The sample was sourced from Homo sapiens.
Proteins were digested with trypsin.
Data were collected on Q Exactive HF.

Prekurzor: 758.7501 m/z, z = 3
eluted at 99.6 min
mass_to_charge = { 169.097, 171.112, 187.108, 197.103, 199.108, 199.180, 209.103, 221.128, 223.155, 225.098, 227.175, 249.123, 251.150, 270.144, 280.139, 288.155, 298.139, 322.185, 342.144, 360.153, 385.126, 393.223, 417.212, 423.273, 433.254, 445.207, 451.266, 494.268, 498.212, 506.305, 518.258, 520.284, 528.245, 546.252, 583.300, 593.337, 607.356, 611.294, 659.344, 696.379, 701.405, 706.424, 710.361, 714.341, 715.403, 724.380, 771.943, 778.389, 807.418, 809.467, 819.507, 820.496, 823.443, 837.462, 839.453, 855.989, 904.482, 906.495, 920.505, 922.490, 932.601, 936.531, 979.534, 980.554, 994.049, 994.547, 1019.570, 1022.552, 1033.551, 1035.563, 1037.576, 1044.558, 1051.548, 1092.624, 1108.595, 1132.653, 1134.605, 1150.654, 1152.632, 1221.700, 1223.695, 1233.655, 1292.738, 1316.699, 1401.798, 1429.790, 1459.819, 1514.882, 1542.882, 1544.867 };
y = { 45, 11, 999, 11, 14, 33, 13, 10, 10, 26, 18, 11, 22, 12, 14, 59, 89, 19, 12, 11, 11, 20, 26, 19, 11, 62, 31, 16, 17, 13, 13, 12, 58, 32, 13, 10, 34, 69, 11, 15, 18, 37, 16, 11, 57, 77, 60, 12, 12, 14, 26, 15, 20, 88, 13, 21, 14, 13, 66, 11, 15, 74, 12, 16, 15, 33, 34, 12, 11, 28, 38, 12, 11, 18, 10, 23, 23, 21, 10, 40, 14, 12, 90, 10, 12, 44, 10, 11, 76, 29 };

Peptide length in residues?
The peptide is 21 residues long.

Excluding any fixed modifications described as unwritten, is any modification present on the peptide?
Yes: carbamidomethylation on C5.

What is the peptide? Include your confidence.
LLSHC[+57.0215]LLVTLAAHLPAEFTPA, 0.99

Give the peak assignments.
y2 +PA = 187.108, y3 +T = 288.155, b2 +LL = 227.175, b4 +SH = 451.266, b5 +C[+57.0215] = 611.294, b6 +L = 724.380, b7 +L = 837.462, b8 +V = 936.531, b9 +T = 1037.576, b10 +L = 1150.654, b11 +A = 1221.700, b12 +A = 1292.738, b13 +H = 1429.790, b13^2 = 715.403, b14 +L = 1542.882, b14^2 = 771.943, b16^2 +PA = 855.989, b17^2 +E = 920.505, b18^2 +F = 994.049, b19^2 +T = 1044.558, y2-18 = 169.097, y3-18 = 270.144, y4-18 = 417.212, y5-18 = 546.252, y7-18 = 714.341, y10-18^2 = 518.258, b4-18 = 433.254, b9-18 = 1019.570, b10-18 = 1132.653, b19-18^2 = 1035.563, a2 = 199.180, a4 = 423.273, a5 = 583.300, a7 = 809.467, a13 = 1401.798, a14 = 1514.882, internal TP-28 = 171.112, internal SH-28 = 197.103, internal TP = 199.108, internal AH = 209.103, internal FT-28 = 221.128, internal HL-28 = 223.155, internal SH = 225.098, internal FT = 249.123, internal HL = 251.150, internal AAH = 280.139, internal PAE = 298.139, internal AHL = 322.185, internal SHC[+57.0215] = 385.126, internal LAAH = 393.223, internal PAEF = 445.207, internal LSHC[+57.0215] = 498.212, b18^2+i = 994.547

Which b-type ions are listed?
b2, b4, b5, b6, b7, b8, b9, b10, b11, b12, b13, b14, b16, b17, b18 and b19.